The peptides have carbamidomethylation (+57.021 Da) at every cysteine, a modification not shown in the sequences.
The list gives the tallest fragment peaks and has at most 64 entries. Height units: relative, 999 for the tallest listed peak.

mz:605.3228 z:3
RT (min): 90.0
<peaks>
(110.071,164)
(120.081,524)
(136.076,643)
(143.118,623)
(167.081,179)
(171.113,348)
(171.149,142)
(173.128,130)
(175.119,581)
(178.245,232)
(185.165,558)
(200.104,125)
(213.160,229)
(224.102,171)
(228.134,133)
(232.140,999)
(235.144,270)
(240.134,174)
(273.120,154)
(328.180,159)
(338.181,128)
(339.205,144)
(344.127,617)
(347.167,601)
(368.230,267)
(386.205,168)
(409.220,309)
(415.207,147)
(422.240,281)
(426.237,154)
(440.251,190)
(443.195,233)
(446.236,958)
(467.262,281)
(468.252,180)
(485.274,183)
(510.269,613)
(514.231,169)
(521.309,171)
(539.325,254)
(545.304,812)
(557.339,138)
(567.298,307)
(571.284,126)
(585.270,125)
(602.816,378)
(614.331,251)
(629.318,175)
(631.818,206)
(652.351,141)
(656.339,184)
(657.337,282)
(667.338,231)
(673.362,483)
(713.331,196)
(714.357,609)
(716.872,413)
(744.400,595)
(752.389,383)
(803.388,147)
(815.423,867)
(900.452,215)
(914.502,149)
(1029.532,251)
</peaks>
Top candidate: LGSVSIPMDVAAQVVN[Deamidated]GR 0.99
Mods: deamidation on N16
Mass error: +3.4 ppm
Intensity explained: 44%
Bond coverage: 11 of 17
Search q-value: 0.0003
Protein match: Copper amine oxidase-like protein (Moth_2343, Q2RG10)
Organism: Moorella thermoacetica
Observed mass: 1812.947 Da
Order not shown by the fragments: L1-G2, S3-I6, P7-M8, V10-A11
Peak labels:
<peaks>
(110.071,164) = none
(120.081,524) = none
(136.076,643) = none
(143.118,623) = a2
(167.081,179) = none
(171.113,348) = b2
(171.149,142) = none
(173.128,130) = none
(175.119,581) = y1
(178.245,232) = none
(185.165,558) = none
(200.104,125) = int. AQ
(213.160,229) = none
(224.102,171) = none
(228.134,133) = int. QV
(232.140,999) = y2
(235.144,270) = none
(240.134,174) = b3-18
(273.120,154) = none
(328.180,159) = none
(338.181,128) = none
(339.205,144) = b4-18
(344.127,617) = int. PMD
(347.167,601) = y3
(368.230,267) = none
(386.205,168) = none
(409.220,309) = none
(415.207,147) = none
(422.240,281) = none
(426.237,154) = b5-18
(440.251,190) = none
(443.195,233) = int. PMDV
(446.236,958) = y4
(467.262,281) = none
(468.252,180) = none
(485.274,183) = none
(510.269,613) = none
(514.231,169) = int. PMDVA
(521.309,171) = none
(539.325,254) = none
(545.304,812) = y5
(557.339,138) = none
(567.298,307) = none
(571.284,126) = none
(585.270,125) = int. PMDVAA
(602.816,378) = none
(614.331,251) = none
(629.318,175) = y12(2+)
(631.818,206) = none
(652.351,141) = none
(656.339,184) = y6-17
(657.337,282) = none
(667.338,231) = none
(673.362,483) = y6
(713.331,196) = none
(714.357,609) = none
(716.872,413) = none
(744.400,595) = y7
(752.389,383) = none
(803.388,147) = none
(815.423,867) = none
(900.452,215) = b9
(914.502,149) = y9
(1029.532,251) = y10
</peaks>

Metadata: This one is from Moorella thermoacetica ATCC 39073. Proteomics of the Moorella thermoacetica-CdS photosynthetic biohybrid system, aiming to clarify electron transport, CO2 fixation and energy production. Experimental condition: strain: ATCC 39073. Cleavage enzyme: trypsin. These are HCD spectra acquired on Orbitrap Fusion Lumos.